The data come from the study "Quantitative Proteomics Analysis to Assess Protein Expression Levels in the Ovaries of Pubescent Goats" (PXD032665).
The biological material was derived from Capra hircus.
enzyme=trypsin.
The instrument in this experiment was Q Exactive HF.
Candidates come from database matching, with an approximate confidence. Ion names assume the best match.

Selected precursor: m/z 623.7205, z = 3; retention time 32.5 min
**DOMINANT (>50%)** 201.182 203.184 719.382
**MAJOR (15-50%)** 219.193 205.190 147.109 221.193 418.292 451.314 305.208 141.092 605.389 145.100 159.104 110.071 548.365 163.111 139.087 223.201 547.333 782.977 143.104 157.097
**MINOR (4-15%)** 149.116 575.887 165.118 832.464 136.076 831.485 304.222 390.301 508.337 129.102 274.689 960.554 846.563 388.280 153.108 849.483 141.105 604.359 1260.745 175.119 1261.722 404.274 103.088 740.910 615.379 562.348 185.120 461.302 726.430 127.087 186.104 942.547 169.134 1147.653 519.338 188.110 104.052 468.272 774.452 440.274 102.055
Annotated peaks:
imm. E	102.06
y2^2+	274.69
cleaved tag	305.21
a1	390.30
b1	418.29
y1	451.31
a2	519.34
b2	547.33
y2	548.37
y5^2+	575.89
b3	604.36
y3	605.39
b4	719.38
y8^2+	726.43
b5	832.46
Peptide: [iTRAQ8plex]-LEGDLK[iTRAQ8plex]GPK[iTRAQ8plex] (confidence 99%)
Modifications: an iTRAQ 8-plex tag on the N-terminus, an iTRAQ 8-plex tag on K6 and an iTRAQ 8-plex tag on K9 | Theoretical neutral mass: 1868.1499 Da | Bond coverage: 8 of 8 | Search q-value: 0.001 | Neutral mass: 1868.140 Da | Stretches of unproven order: none